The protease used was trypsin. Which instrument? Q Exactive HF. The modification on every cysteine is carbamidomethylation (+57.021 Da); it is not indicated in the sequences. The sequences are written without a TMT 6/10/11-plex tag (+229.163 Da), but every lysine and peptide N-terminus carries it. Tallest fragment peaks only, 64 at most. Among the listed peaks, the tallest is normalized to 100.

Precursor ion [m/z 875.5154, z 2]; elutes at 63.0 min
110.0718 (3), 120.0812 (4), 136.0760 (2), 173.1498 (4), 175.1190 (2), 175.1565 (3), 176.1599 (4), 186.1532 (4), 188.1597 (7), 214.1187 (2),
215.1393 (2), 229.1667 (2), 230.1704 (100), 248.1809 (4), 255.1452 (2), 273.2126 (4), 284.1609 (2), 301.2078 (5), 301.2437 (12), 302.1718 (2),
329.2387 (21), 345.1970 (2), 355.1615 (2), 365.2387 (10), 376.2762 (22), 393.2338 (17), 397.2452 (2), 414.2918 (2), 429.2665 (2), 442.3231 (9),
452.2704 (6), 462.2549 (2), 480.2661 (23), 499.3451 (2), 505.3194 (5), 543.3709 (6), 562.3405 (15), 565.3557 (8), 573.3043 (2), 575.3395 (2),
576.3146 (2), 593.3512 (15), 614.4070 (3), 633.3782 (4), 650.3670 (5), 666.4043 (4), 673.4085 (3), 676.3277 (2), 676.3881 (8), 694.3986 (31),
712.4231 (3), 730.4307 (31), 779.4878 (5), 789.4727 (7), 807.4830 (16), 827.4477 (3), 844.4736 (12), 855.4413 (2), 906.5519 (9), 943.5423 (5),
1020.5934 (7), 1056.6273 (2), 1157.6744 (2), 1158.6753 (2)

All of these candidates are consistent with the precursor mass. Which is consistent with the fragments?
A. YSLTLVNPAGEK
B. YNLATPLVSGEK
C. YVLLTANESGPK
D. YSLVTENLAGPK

YSLTLVNPAGEK, choice A. Matching the b and y ions to the spectrum gives 16 for A, 4 for B, 2 for C and 5 for D.

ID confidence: 0.99
Fragment annotation:
mz,ion
136.0760,immonium Y
214.1187,int(VN)
215.1393,int(LT)
230.1704,cleaved tag
284.1609,int(SLT-H2O)
302.1718,int(SLT)
355.1615,int(PAGE)
365.2387,a1
376.2762,y1
393.2338,b1
452.2704,a2
462.2549,b2-H2O
480.2661,b2
505.3194,y2
562.3405,y3
565.3557,a3
575.3395,b3-H2O
593.3512,b3
633.3782,y4
666.4043,a4
676.3881,b4-H2O
694.3986,b4
712.4231,y5-H2O
730.4307,y5
779.4878,a5
789.4727,b5-H2O
807.4830,b5
827.4477,y6-NH3
844.4736,y6
906.5519,b6
943.5423,y7
1020.5934,b7
1056.6273,y8
1157.6744,y9
1158.6753,y9 13C